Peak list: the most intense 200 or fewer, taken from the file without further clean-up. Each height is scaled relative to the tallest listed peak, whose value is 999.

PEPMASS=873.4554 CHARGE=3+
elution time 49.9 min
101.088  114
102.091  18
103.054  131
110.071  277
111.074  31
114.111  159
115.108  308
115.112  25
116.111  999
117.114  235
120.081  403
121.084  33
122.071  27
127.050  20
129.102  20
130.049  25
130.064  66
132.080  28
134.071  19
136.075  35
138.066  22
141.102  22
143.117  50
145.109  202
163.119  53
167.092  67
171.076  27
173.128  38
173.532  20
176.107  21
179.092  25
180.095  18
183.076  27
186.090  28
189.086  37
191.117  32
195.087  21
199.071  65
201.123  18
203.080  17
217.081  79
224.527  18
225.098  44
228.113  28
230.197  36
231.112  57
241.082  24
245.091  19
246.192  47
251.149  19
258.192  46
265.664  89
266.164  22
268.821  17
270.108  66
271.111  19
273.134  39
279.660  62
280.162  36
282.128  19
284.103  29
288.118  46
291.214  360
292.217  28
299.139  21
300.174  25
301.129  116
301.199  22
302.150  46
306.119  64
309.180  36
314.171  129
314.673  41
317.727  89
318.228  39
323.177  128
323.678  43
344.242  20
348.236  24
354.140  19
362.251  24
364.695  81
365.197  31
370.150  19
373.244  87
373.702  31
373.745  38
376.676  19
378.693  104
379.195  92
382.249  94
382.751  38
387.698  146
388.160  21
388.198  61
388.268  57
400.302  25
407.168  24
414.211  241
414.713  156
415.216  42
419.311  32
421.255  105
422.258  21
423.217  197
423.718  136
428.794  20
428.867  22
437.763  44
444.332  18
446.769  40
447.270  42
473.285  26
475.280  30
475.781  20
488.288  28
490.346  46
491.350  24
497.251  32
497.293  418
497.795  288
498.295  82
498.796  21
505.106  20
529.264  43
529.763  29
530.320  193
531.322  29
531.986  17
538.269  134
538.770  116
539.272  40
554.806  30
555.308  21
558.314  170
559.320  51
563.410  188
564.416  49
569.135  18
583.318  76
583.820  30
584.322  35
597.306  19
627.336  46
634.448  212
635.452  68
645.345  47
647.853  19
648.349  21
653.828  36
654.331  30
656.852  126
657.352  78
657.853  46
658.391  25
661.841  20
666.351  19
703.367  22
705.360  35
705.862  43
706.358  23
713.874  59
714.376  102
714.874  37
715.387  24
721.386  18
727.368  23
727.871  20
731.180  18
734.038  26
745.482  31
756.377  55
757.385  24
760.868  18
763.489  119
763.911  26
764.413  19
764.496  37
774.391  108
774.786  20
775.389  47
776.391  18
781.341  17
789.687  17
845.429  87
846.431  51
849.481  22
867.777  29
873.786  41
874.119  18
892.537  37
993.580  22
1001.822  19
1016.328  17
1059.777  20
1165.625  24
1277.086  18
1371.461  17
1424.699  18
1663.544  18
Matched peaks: y1 +K[iTRAQ4plex] 291.214, y2 +K[iTRAQ4plex] 563.410, y3 +A 634.448, y3²⁺ 317.727, y4 +E 763.489, y4²⁺ 382.249, y5 +E 892.537, y5²⁺ 446.769, y6 +T 993.580, y6²⁺ 497.293, y7²⁺ +D 554.806, y8 +G 1165.625, y8²⁺ 583.318, y9²⁺ +F 656.852, y10²⁺ +N 713.874, b1 +[iTRAQ4plex]-L 258.192, b2 +Y 421.255, b3 +H 558.314, b3²⁺ 279.660, b4 +S 645.345, b4²⁺ 323.177, b5 +E 774.391, b5²⁺ 387.698, b6 +A 845.429, b6²⁺ 423.217, b10²⁺ 653.828, b11²⁺ +F 727.368, y4-H2O 745.482, y4-H2O²⁺ 373.244, y5-H2O²⁺ 437.763, y6-H2O²⁺ 488.288, y9-H2O²⁺ 647.853, y10-NH3²⁺ 705.360, b4-H2O 627.336, b4-H2O²⁺ 314.171, b5-H2O 756.377, b5-H2O²⁺ 378.693, b6-H2O²⁺ 414.211, b8-H2O²⁺ 538.269, a1 230.197, a3 530.320, p-NH3³⁺ 867.777, TV-CO internal 173.128, SE-CO internal 189.086, SE-H2O internal 199.071, TV internal 201.123, SE internal 217.081, HS internal 225.098, SEA-H2O internal 270.108, YH-CO internal 273.134, SEA internal 288.118, YH internal 301.129, AK[iTRAQ4plex] internal 344.242, HSE internal 354.140, YHS-H2O internal 370.150, YHS internal 388.160, EAK[iTRAQ4plex] internal 473.285, imm. H 110.071, imm. F 120.081, imm. Y 136.075, whole tag 145.109, reporter ion 114.111, reporter ion 115.108, reporter ion 115.112, reporter ion 116.111, reporter ion 117.114, imm. H iso1 111.074, imm. F iso1 121.084, SEA-H2O internal iso1 271.111, b3²⁺ iso1 280.162, y1 iso1 292.217, b4-H2O²⁺ iso1 314.673, y3²⁺ iso1 318.228, b4²⁺ iso1 323.678, y4-H2O²⁺ iso1 373.745, b5-H2O²⁺ iso1 379.195, y4²⁺ iso1 382.751, b5²⁺ iso1 388.198, b6-H2O²⁺ iso1 414.713, b6-H2O²⁺ iso2 415.216, b2 iso1 422.258, b6²⁺ iso1 423.718, y5²⁺ iso1 447.270, y6²⁺ iso1 497.795, y6²⁺ iso2 498.295, y6²⁺ iso3 498.796, a3 iso1 531.322, b8-H2O²⁺ iso1 538.770, b8-H2O²⁺ iso2 539.272, y7²⁺ iso1 555.308, b3 iso1 559.320, y2 iso1 564.416, y8²⁺ iso1 583.820, y8²⁺ iso2 584.322, y3 iso1 635.452, y9-H2O²⁺ iso1 648.349, b10²⁺ iso1 654.331, y9²⁺ iso1 657.352, y9²⁺ iso2 657.853, y10-NH3²⁺ iso1 705.862, y10-NH3²⁺ iso2 706.358, y10²⁺ iso1 714.376, y10²⁺ iso2 714.874, b11²⁺ iso1 727.871, b5-H2O iso1 757.385, y4 iso1 764.496, b5 iso1 775.389, b5 iso2 776.391, b6 iso1 846.431
Suggested sequence: [iTRAQ4plex]-LYHSEAFTVNFGDTEEAK[iTRAQ4plex]K[iTRAQ4plex] (very high)
Calculated monoisotopic mass: 2617.3390 Da
Precursor error: +2.1 ppm
Explained intensity: 78%
Source protein: Alpha-1-antitrypsin (SERPINA1, P01009)
Measured neutral mass: 2617.344 Da
Order taken from the database: F7-V9

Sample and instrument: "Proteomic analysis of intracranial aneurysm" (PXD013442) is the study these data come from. The specimen is from Homo sapiens. Sample details: material: brain vessel tissue; groups in itraq mix: control and three intracranial aneurysm subgroups (pooled). enzyme=trypsin. The mass spectrometer used was LTQ Orbitrap, with HCD as the fragmentation method.